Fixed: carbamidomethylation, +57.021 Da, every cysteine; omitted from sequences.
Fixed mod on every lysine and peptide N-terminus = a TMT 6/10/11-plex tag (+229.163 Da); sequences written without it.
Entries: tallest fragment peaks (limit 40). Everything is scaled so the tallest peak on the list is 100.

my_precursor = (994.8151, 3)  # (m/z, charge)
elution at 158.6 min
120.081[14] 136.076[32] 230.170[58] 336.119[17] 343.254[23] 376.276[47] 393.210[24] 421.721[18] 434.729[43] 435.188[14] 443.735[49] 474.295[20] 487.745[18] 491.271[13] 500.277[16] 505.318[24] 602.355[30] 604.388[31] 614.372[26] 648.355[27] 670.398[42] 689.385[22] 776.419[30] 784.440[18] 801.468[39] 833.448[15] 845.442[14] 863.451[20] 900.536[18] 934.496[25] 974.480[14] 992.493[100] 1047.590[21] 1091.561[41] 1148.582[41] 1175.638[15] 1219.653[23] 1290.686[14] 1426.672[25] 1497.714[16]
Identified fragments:
ion	m/z
b7	992.493
intact tag	230.170
y1	376.276
b9	1148.582
b8	1091.561
y5-CH4SO	801.468
imm. Y	136.076
y3	604.388
b3	602.355
b5	776.419
b11	1426.672
y2	505.318
y9-CH4SO	1219.653
b1	343.254
b4	689.385
b6	863.451
b2	474.295
y6-CH4SO	900.536
int(GYD)	336.119
b12	1497.714
imm. F	120.081
b6-H2O	845.442
b7-H2O	974.480
y10-CH4SO	1290.686
int(VGYD)	435.188
Likeliest peptide: IMQSSSEVGYDAMAGDFVNM(+15.99)VEK (medium); alternatively IMQSSSEVGYDAM(+15.99)AGDFVNMVEK (very low)
The doubt is over which residue is modified.
Protein match: 60 kDa heat shock protein, mitochondrial (HSPD1, P10809); Residues: 494-516; Protein's organism: Homo sapiens; Measured neutral mass: 2981.423 Da

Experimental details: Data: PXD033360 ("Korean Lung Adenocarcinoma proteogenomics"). Organism(s): Homo sapiens. Sample conditions: material: lung tissue; clinical group: never-smoker lung adenocarcinoma without EGFR or ALK alteration; extract: tryptic peptides, high-pH reversed-phase fraction, global proteome; fraction: 15. Proteins were digested with trypsin. MS2 spectra: HCD, acquired on Q Exactive.